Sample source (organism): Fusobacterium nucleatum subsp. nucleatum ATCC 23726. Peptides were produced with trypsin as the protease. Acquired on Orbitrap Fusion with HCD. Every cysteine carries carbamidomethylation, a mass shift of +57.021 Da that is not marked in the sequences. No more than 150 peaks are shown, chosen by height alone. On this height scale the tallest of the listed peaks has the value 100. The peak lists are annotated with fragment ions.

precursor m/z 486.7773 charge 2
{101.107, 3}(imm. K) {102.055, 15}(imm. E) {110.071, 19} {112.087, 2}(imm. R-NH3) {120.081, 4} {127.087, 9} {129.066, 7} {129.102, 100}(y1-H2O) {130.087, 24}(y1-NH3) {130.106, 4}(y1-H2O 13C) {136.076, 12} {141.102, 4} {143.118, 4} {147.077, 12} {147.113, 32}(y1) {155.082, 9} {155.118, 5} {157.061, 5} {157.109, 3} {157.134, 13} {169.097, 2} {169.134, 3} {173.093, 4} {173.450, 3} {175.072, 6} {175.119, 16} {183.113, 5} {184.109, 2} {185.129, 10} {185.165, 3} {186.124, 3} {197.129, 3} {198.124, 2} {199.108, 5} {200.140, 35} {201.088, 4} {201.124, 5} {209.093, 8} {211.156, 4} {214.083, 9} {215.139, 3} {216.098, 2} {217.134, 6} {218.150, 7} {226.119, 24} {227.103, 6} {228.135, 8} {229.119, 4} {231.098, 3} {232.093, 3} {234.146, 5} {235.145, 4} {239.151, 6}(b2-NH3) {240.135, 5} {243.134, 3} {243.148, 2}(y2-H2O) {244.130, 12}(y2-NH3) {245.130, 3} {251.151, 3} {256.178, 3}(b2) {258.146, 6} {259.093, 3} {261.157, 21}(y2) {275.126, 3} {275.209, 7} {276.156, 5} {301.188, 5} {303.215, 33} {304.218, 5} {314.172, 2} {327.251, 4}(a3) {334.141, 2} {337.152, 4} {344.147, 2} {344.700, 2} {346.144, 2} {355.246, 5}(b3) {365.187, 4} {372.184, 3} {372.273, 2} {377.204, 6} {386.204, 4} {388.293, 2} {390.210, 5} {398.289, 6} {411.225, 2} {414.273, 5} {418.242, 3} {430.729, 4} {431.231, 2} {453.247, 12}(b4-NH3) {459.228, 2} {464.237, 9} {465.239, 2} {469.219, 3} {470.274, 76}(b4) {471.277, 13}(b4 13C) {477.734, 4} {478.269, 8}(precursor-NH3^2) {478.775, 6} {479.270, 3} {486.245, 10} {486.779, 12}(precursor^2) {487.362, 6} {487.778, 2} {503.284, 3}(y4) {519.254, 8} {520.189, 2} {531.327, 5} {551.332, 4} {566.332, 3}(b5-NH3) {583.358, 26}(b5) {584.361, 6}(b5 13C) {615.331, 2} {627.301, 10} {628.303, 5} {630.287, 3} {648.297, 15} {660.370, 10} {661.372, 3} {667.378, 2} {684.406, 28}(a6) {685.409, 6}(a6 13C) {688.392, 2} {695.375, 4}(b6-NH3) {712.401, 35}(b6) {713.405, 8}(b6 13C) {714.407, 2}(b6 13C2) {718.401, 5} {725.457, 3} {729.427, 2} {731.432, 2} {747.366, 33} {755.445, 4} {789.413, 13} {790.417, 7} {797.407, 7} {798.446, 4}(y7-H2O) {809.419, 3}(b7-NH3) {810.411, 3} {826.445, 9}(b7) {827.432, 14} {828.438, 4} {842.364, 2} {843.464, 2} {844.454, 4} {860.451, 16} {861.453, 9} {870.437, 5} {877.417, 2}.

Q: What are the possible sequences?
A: {"RVVDLENK": 0.98}
Probably co-isolated: IAEELDKR, 2+, precursor 487.27. Ions: y1 175.119, b2 185.129, y2 303.215, b3 314.172, y3 418.242, y4 531.327, y5 660.370, y6 789.413, y7 860.451